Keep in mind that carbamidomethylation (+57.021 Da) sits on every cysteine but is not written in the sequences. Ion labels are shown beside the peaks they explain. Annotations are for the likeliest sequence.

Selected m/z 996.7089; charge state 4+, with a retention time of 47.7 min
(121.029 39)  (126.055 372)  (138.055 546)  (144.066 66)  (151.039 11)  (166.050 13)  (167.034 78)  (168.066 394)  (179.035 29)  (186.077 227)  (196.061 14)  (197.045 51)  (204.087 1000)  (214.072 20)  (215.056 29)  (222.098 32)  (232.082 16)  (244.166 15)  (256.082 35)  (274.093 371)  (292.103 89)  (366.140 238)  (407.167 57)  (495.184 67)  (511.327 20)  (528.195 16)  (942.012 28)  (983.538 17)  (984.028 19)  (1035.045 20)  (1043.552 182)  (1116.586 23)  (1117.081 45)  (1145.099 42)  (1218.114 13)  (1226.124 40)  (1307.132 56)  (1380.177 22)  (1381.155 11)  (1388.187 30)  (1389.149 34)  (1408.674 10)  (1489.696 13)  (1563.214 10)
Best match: not identified

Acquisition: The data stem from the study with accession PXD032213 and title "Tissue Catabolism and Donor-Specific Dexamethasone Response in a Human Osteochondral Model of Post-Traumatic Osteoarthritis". The analysed material came from Homo sapiens. The proteins had been digested by trypsin. Instrument: Q Exactive HF-X; fragmentation: HCD.